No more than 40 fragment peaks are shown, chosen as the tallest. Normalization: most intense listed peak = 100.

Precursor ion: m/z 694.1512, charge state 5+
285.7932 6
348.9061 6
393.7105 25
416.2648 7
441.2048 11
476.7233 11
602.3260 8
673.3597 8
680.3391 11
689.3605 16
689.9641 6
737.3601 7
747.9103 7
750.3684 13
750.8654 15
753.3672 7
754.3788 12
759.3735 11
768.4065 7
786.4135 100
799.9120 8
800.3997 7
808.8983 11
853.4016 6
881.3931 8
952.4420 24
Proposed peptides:
1. YSFKGPHLVQSDGTVPFWAHAGNAIPSADQIR	possible, 60%
2. another sequence or form	possible, 40%
Neutral mass: 3465.720 Da
Assigned peaks: [(393.7105, "y7^2+"), (416.2648, "y3"), (602.3260, "y5"), (680.3391, "b6"), (689.3605, "y6"), (750.3684, "b14-18^2+"), (750.8654, "b14-17^2+"), (759.3735, "b14^2+"), (768.4065, "y7-18"), (786.4135, "y7"), (799.9120, "b15-18^2+"), (800.3997, "b15-17^2+")]

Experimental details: Derived from Mus musculus. Peptides were produced with trypsin as the protease. Mass spectrometer: Orbitrap Exploris 480. Fragmentation method: HCD.